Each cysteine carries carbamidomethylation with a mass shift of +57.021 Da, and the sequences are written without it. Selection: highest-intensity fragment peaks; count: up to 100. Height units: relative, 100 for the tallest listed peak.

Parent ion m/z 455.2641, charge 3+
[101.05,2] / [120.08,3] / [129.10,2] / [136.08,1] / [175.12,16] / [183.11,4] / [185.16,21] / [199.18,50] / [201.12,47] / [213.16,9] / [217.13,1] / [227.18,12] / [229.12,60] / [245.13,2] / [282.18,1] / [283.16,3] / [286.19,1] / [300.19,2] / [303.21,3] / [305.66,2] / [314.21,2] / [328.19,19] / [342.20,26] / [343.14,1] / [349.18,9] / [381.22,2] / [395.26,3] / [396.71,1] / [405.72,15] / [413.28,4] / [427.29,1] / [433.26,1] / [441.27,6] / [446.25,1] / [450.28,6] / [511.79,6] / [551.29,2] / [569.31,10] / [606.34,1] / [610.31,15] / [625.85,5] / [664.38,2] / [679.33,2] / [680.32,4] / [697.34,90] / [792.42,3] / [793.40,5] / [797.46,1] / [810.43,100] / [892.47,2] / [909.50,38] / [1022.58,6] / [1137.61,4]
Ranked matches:
#1 ILDLVISCFKR (very high)
Monoisotopic mass: 1362.7693 Da
Mass error: +0.8 ppm
Explained intensity: 96%
Precursor neutral mass: 1362.770 Da
Peak identities: 120.08: imm. F | 175.12: y1 | 183.11: internal IS-H2O | 185.16: internal LV-CO | 199.18: a2 | 201.12: internal IS | 213.16: internal LV | 217.13: y3-NH3++ | 227.18: b2 | 229.12: internal LD | 282.18: internal VIS-H2O | 286.19: y2-NH3 | 300.19: internal VIS | 303.21: y2 | 305.66: y4++ | 314.21: a3 | 328.19: internal DLV | 342.20: b3 | 349.18: y5++ | 396.71: y6-H2O++ | 405.72: y6++ | 413.28: internal LVIS | 433.26: y3-NH3 | 441.27: internal LDLV | 446.25: y7-H2O++ | 450.28: y3 | 511.79: y8++ | 569.31: y9++ | 610.31: y4 | 625.85: y10++ | 679.33: y5-H2O | 680.32: y5-NH3 | 697.34: y5 | 792.42: y6-H2O | 793.40: y6-NH3 | 810.43: y6 | 892.47: y7-NH3 | 909.50: y7 | 1022.58: y8 | 1137.61: y9

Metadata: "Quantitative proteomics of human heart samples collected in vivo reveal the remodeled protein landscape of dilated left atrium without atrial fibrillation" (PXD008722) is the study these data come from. The sample material stems from Homo sapiens. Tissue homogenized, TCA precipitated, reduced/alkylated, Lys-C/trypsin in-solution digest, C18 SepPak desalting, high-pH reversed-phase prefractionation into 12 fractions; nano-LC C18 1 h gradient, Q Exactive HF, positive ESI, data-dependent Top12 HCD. The sample: material: right atrium biopsy; clinical group: mitral valve regurgitation; fraction: 7. Digestion protease: trypsin. Fragmented by HCD.